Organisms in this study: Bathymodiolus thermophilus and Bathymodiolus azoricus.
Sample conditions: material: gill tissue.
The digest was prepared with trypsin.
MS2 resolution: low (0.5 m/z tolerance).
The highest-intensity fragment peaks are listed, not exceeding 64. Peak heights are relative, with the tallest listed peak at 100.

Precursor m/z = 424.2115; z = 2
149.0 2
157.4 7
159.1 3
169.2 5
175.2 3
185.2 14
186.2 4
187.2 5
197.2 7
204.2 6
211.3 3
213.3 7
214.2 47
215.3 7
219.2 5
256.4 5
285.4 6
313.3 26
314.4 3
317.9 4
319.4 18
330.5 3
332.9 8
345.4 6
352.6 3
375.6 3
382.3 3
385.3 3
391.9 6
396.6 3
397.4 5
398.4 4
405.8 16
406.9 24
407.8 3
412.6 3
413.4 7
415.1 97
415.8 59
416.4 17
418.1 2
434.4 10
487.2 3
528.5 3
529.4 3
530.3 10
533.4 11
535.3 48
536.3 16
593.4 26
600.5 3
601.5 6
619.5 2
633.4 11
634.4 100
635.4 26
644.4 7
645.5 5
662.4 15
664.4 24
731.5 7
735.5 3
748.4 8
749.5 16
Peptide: VNVTDDGK
How sure: 0.99
Molecular formula: C34H58N10O15; Calculated mass: 846.4083 Da; Error: +0.2 ppm; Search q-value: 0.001; Neutral mass: 846.408 Da; Residues the ladder does not order: G7-K8
Peak annotations:
| m/z | ion |
|---|---|
| 204.2 | y2 |
| 319.4 | y3 |
| 434.4 | y4 |
| 535.3 | y5 |
| 634.4 | y6 |
| 748.4 | y7 |
| 214.2 | b2 |
| 313.3 | b3 |
| 529.4 | b5 |
| 644.4 | b6 |
| 187.2 | y2-17 |
| 731.5 | y7-17 |
| 197.2 | b2-17 |
| 285.4 | a3 |
| 415.1 | precursor-18(2+) |
| 536.3 | y5 isotope |
| 635.4 | y6 isotope |